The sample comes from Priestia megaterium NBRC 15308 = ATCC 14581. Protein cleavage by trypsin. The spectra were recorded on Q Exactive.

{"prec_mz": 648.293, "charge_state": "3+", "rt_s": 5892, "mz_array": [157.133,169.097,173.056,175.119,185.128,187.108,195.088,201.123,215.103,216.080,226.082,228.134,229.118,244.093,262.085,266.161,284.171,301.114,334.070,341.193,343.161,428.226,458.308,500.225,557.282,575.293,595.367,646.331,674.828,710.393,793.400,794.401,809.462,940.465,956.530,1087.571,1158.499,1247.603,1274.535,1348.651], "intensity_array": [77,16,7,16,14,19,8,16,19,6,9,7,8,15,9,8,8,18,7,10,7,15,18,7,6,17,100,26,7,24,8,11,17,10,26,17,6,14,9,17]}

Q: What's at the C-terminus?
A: The residue is lysine (K).

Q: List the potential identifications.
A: VDVQDLDCDFFAFSGHK (confidence 99%)

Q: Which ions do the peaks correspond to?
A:
ion	m/z
y2 +HK	284.171
y3 +G	341.193
y4 +S	428.226
y5 +F	575.293
y6 +A	646.331
y7 +F	793.400
y8 +F	940.465
y10 +CD	1158.499
b2 +VD	215.103
y2-H2O	266.161
y5-H2O	557.282
a2	187.108
internal DCD	334.070
internal DVQ	343.161